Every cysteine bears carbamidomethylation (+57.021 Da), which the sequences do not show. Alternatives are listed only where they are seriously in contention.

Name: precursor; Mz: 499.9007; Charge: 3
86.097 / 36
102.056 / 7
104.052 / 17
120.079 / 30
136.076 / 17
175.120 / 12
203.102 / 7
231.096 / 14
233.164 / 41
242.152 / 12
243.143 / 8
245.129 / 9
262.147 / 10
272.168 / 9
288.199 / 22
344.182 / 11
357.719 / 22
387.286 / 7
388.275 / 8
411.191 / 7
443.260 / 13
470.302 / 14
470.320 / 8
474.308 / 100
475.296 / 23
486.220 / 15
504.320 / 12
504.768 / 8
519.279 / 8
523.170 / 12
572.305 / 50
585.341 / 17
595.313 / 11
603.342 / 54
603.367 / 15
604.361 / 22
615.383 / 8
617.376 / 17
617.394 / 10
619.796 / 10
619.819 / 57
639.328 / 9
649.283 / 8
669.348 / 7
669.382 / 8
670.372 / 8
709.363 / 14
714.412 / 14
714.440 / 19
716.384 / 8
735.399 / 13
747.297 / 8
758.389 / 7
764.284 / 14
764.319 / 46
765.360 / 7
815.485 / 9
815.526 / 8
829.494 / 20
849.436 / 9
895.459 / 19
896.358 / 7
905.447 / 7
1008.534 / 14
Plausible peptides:
  LQEDYDMESVLR (99%)
PTMs: none | Molecular formula: C63H100N16O24S | Monoisotopic mass: 1496.6817 Da | Matched intensity: 37% | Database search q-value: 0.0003 | Protein: Serpin B9 (SERPINB9, P50453) | Location: 274-285 | Species: Homo sapiens | Neutral mass: 1496.680 Da
Ion assignments: 474.308 is y4 | 603.342 is y5 | 764.319 is b6 | 86.097 is imm(L/I) | 288.199 is y2 | 104.052 is imm(M) | 136.076 is imm(Y) | 585.341 is y5-H2O | 486.220 is b4 | 175.120 is y1 | 242.152 is b2 | 523.170 is EDYD internal | 747.297 is b6-NH3 | 716.384 is y6-H2O | 649.283 is b5 | 102.056 is imm(E)

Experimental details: Sample source (organism): Homo sapiens. Shotgun proteome profiling of a human induced pluripotent stem cell line using a long monolithic silica C18 column without prefractionation. Replicate injections were measured to build a protein database; no experimental comparison is designed. Conditions of this sample: material: induced pluripotent stem cells; strain: 32R1-P32. The enzyme used for digestion was trypsin. Run on TripleTOF 5600.